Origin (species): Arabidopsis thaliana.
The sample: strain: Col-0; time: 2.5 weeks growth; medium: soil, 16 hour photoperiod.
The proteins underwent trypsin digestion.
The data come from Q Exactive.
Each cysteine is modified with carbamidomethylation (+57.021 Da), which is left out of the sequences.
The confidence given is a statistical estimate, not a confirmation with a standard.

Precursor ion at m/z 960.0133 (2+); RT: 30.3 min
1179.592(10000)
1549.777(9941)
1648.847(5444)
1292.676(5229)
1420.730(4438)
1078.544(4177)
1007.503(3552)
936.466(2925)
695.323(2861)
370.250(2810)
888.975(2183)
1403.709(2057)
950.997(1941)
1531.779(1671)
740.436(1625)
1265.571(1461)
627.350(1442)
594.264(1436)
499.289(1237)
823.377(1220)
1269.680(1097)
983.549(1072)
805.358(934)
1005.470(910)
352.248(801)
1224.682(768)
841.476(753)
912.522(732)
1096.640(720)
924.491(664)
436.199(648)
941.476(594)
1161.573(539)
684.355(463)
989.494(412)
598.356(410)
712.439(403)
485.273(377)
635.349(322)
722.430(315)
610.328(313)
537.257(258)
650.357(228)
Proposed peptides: {"AAKVEQITAALQTGTSSDK": 0.99}
Molecular formula: C80H139N23O31; Calculated monoisotopic mass: 1918.0007 Da; Matched intensity: 89%; Peptide ends: one end was not made by the enzyme; Residues whose order the peaks leave open: T13-G14, S16-K19
Ions assigned: 370.250 (b4), 436.199 (y4), 485.273 (internal KVEQ), 499.289 (b5), 537.257 (y5), 610.328 (b6-17), 627.350 (b6), 695.323 (y7), 712.439 (a7), 722.430 (b7-18), 740.436 (b7), 823.377 (y8), 841.476 (b8), 888.975 (y17^2+), 912.522 (b9), 924.491 (y18^2+), 936.466 (y9), 950.997 (precursor-18^2+), 983.549 (b10), 989.494 (y10-18), 1007.503 (y10), 1078.544 (y11), 1096.640 (b11), 1161.573 (y12-18), 1179.592 (y12), 1224.682 (b12), 1292.676 (y13), 1403.709 (y14-17), 1420.730 (y14), 1531.779 (y15-18), 1549.777 (y15), 1648.847 (y16)